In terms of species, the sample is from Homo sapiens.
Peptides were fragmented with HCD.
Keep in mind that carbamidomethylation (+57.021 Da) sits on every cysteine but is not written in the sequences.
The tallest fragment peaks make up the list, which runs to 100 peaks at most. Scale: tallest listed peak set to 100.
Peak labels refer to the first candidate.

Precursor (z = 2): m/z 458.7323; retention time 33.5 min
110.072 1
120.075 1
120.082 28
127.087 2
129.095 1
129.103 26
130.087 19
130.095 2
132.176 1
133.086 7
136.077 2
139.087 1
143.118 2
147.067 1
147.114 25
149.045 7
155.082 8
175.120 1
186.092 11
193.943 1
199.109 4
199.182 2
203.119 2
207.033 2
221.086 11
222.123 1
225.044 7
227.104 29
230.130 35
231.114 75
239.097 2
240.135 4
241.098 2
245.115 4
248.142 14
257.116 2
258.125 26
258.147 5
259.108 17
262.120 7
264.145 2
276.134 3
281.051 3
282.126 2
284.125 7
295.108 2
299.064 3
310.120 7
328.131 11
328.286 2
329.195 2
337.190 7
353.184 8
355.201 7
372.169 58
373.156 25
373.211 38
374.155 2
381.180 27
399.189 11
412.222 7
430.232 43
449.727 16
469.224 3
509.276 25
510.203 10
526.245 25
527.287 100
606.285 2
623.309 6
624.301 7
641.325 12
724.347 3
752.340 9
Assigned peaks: y1 = 147.11, y3 = 373.21, y4 = 430.23, y5 = 527.29, y5++ = 264.15, y6 = 641.33, b2 = 276.13, y1-H2O = 129.10, y1-NH3 = 130.09, y2-H2O = 258.15, y3-H2O = 355.20, y4-H2O = 412.22, y5-H2O = 509.28, y6-H2O = 623.31, y6-NH3 = 624.30, b2-H2O = 258.13, b2-NH3 = 259.11, b3-H2O = 372.17, b3-NH3 = 373.16, b4-H2O = 469.22, b5-H2O = 526.25, b7-H2O = 752.34, a2 = 248.14, precursor-H2O++ = 449.73, int PG-CO = 127.09, int PG = 155.08, int PE-CO = 199.11, int PE = 227.10, int FN = 262.12, int GPE = 284.13, int PGPE = 381.18, imm(F) = 120.08
Possible identities:
- QFNPGPEK | firm, 99%
Monoisotopic mass: 915.4450 Da | Error: +5.5 ppm | Residues the ladder does not order: Q1-F2, P6-E7